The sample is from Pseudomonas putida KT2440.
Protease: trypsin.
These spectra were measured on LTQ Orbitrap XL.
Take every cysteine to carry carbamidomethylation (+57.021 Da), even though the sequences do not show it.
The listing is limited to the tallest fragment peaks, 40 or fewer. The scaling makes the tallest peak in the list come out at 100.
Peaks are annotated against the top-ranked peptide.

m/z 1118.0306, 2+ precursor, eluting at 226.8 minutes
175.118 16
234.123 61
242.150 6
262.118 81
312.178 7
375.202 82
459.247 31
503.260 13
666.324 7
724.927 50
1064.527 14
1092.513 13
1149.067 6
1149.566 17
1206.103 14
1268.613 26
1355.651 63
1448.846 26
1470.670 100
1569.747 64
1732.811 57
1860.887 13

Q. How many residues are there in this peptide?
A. A total of 18 residues.

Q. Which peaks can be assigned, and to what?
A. {"175.118": "y1 +R", "312.178": "y2 +H", "459.247": "y3 +F", "1064.527": "y8", "1268.613": "y10 +GF", "1355.651": "y11 +S", "1470.670": "y12 +D", "1569.747": "y13 +V", "1732.811": "y14 +Y", "1860.887": "y15 +Q", "262.118": "b2 +NF", "375.202": "b3 +L", "503.260": "b4 +Q", "666.324": "b5 +Y", "234.123": "a2", "242.150": "int. LQ"}

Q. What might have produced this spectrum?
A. NFLQYVDSGFYNNTIFHR, 99%

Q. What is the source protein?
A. Peptidyl-prolyl cis-trans isomerase (ppiA, Q88EC5), residues 51 to 68.

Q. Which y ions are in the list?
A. y1, y2, y3, y8, y10, y11, y12, y13, y14 and y15.

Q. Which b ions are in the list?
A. b2, b3, b4 and b5.

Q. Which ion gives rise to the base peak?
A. The peak at m/z 1470.670 is assigned to y12, which represents the last 12 residues (DSGFYNNTIFHR), charge 1+.